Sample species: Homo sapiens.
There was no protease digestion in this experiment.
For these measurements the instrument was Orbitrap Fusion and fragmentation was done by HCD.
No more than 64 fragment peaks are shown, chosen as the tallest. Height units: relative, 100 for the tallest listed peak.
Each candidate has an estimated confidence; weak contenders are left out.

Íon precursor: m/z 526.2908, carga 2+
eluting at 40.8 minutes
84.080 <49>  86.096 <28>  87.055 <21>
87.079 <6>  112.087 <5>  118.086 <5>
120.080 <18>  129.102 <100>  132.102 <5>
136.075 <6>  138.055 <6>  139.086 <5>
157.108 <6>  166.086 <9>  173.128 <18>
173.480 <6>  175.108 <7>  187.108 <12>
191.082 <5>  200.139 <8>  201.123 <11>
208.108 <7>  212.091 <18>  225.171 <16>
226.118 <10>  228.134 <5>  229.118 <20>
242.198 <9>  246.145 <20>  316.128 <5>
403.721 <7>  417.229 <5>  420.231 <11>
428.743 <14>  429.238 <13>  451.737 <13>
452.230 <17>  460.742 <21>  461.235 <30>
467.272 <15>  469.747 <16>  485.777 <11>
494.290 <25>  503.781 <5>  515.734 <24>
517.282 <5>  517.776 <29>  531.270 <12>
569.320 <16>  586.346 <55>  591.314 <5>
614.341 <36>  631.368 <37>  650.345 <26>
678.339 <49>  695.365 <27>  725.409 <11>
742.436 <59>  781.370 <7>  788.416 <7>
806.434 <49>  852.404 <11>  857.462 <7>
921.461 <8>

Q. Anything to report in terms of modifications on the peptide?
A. Yes, specifically oxidation on M3.

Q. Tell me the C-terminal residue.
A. Leucine or isoleucine, i.e. L/I.

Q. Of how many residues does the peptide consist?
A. Residues: 9.

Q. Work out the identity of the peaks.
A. {"Imm-K-NH3": 84.080, "Imm-L/I": 86.096, "Imm-N": 87.055, "Imm-R-NH3": 112.087, "Imm-F": 120.080, "y1+": 132.102, "y2-H2O+": 228.134, "y2-NH3+": 229.118, "a2+": 242.198, "y2+": 246.145, "b7++": 403.721, "b3+": 417.229, "b8-H2O++": 451.737, "b8-NH3++": 452.230, "b8++": 460.742, "b5-CH4SO+": 467.272, "parent-CH4SO++": 494.290, "parent-H2O++": 517.282, "parent-NH3++": 517.776, "b5+": 531.270, "b6-CH4SO+": 614.341, "a6+": 650.345, "b6+": 678.339, "b7-CH4SO+": 742.436, "b7-H2O+": 788.416, "b7+": 806.434}

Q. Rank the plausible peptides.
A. RLM[Oxidation]GGFKNL
Posterior probability: 99%

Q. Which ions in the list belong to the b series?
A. b3, b5, b6, b7 and b8.

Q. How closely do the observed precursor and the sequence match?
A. By calculation the m/z is 526.2895, which means an error of +2.5 ppm.

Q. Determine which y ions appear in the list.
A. y1 and y2.

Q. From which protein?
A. Lysine-rich nucleolar protein 1 (KNOP1, Q1ED39), residues 378 to 386.